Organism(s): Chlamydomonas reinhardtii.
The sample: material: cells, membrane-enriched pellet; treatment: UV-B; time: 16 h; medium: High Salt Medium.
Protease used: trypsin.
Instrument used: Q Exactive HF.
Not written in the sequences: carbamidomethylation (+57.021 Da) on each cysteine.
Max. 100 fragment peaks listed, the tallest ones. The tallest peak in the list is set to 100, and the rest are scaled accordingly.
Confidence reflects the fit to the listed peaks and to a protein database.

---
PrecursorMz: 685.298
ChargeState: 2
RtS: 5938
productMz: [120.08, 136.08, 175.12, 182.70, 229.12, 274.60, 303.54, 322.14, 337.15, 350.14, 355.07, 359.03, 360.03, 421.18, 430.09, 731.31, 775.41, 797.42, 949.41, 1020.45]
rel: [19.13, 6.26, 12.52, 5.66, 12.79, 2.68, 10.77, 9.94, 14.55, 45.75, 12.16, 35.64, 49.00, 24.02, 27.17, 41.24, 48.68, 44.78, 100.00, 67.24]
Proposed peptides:
- [+27.9949]-SSFAFAFYMDR (prob. 0.85)
- none of these (prob. 0.15)
Bonds covered: 5 of 10 | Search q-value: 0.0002 | Residues whose order the peaks leave open: S1-F3, F5-A6, F7-Y8, M9-D10
Fragment annotation: 949.41 (b8) | 1020.45 (y8) | 350.14 (b3) | 731.31 (y5) | 421.18 (b4) | 120.08 (imm(F)) | 175.12 (y1) | 322.14 (a3) | 136.08 (imm(Y))